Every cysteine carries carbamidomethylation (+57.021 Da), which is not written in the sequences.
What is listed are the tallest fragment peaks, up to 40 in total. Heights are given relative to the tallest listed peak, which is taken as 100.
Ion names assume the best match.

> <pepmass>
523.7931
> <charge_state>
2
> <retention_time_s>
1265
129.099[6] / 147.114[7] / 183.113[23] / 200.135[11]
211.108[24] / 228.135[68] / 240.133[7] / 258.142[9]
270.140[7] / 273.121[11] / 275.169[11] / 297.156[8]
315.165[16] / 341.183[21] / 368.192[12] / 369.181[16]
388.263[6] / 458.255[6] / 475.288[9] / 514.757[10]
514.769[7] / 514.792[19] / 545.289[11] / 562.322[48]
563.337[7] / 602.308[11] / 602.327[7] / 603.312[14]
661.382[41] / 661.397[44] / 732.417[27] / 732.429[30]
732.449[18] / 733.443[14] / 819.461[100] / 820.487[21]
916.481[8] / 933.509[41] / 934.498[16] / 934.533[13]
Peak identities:
ion	m/z
y1	147.114
a2	200.135
b2-NH3	211.108
b2	228.135
y2-NH3	258.142
NSA internal	273.121
y2	275.169
b3-H2O	297.156
b3	315.165
b4-H2O	368.192
b4-NH3	369.181
y3	388.263
y4-NH3	458.255
y4	475.288
precursor-H2O^2+	514.792
y5-NH3	545.289
y5	562.322
y6	661.382
y7	732.429
y7 isotope	733.443
y8	819.461
y9-NH3	916.481
y9	933.509
y9 isotope	934.498
Top hit: INSAVSSLQK (confidence 0.90)
Chemical formula: C44H79N13O16; Theoretical neutral mass: 1045.5768 Da; Precursor mass error: -4.9 ppm; Share of listed intensity explained: 69%; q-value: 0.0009; Measured neutral mass: 1045.572 Da; Order not shown by the fragments: none

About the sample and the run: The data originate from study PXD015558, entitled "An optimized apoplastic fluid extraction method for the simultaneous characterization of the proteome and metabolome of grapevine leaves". Taxonomy: Vitis vinifera. Conditions of this sample: material: leaf apoplastic fluid; extract: apoplastic proteins, methanol/ammonium acetate precipitated, in-gel trypsin digest. The digesting enzyme was trypsin. MS/MS acquired on TripleTOF 6600.